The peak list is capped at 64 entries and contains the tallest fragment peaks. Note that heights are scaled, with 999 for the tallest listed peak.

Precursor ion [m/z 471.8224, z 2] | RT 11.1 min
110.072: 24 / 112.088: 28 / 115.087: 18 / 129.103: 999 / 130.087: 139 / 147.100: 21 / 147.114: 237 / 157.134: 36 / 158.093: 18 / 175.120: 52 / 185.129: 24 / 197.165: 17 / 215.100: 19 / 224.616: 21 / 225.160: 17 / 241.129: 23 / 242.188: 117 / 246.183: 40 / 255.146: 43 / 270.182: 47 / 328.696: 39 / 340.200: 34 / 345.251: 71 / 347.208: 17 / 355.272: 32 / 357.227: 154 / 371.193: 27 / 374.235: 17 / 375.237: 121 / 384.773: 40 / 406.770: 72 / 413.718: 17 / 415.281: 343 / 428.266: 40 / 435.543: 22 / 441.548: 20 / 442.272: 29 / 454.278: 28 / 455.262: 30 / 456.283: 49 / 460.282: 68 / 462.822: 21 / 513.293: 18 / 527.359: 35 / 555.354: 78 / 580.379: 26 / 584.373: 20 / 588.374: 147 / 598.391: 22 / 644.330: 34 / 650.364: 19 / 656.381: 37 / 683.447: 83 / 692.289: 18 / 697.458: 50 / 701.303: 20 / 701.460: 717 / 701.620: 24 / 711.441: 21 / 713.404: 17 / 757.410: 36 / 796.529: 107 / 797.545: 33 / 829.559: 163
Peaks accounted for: 147.114 [y1]; 246.183 [y2]; 345.251 [y3]; 460.282 [y4]; 588.374 [y5]; 701.460 [y6]; 829.559 [y7]; 415.281 [y7++]; 242.188 [b2]; 355.272 [b3]; 598.391 [b5]; 697.458 [b6]; 796.529 [b7]; 129.103 [y1-H2O]; 130.087 [y1-NH3]; 442.272 [y4-H2O]; 683.447 [y6-H2O]; 406.770 [y7-NH3++]; 225.160 [b2-NH3]; 580.379 [b5-H2O]; 462.822 [prec-H2O++]; 456.283 [internal LKDV]
Likeliest peptide: IKLKDVVK
Chance of being right: 99%
Close rivals: n/a
Modified residues: none | Calculated mass: 941.6274 Da | Share of listed intensity explained: 72% | Backbone bonds with an ion: 7 of 7 | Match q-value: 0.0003 | Precursor neutral mass: 941.630 Da

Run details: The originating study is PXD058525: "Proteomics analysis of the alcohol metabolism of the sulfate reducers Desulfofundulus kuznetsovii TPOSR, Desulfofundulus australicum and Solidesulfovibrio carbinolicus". Sample conditions: material: cells; genotype: wild type; treatment: electron donor: ethanol; dose: 20 mM; medium: sulfate basal medium with cobalt and vitamin B12; time: mid-exponential phase. Digestion: trypsin. MS2 spectra: HCD, acquired on Orbitrap Exploris 480.